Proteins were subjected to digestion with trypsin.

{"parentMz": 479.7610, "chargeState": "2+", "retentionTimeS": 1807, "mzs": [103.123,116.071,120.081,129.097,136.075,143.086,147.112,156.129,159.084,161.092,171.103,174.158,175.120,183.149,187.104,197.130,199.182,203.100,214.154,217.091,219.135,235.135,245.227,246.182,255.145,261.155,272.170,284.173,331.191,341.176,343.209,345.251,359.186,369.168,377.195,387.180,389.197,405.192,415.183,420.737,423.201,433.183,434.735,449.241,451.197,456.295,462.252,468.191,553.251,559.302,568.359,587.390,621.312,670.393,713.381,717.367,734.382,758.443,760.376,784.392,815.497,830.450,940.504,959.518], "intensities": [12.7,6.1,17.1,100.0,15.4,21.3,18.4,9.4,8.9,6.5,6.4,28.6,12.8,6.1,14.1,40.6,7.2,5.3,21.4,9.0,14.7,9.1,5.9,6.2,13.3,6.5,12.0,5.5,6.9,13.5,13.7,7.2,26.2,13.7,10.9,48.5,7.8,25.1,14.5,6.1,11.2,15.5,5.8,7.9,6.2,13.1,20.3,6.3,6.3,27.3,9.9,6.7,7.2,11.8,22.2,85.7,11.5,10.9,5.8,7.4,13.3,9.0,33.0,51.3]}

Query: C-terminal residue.
Arginine [R].

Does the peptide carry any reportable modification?
Negative.

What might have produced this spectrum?
QIGTCLAPR
Certainty: secure, 99%

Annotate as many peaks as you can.
ion	m/z
y1	175.120
y2	272.170
y3	343.209
y4	456.295
y5	559.302
y7	717.367
y7^2	359.186
y8	830.450
b8	784.392
y2-NH3	255.145
a2	214.154

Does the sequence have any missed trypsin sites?
None present.

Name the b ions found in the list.
b8.